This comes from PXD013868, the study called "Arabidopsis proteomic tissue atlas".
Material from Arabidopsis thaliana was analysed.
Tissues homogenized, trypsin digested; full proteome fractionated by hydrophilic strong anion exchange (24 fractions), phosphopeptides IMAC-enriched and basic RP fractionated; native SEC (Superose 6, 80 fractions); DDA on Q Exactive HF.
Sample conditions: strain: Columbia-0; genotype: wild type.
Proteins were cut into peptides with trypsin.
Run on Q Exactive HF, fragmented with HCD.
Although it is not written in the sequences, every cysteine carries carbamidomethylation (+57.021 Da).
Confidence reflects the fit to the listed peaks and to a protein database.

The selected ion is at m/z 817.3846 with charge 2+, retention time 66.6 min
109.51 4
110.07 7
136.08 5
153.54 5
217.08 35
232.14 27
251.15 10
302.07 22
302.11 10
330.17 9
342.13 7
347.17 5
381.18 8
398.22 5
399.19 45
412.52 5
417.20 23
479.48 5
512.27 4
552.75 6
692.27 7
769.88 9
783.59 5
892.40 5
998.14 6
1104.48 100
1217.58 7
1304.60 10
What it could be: {"SEISLPDTVETDN[Deamidated]GR": "almost certain"}
Modified residues: deamidation on N13 | Elemental formula: C66H108N18O30 | Calculated mass: 1632.7479 Da | Precursor mass error: +4.1 ppm | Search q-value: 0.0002 | Precursor neutral mass: 1632.755 Da
Assigned peaks: b_2 217.08; y_2 232.14; b_3 330.17; y_3 347.17; b_4-H2O 399.19; b_4 417.20; b_5-H2O 512.27; y_10^2 552.75; y_6 692.27; y_8 892.40; y_10 1104.48; y_11 1217.58; y_12 1304.60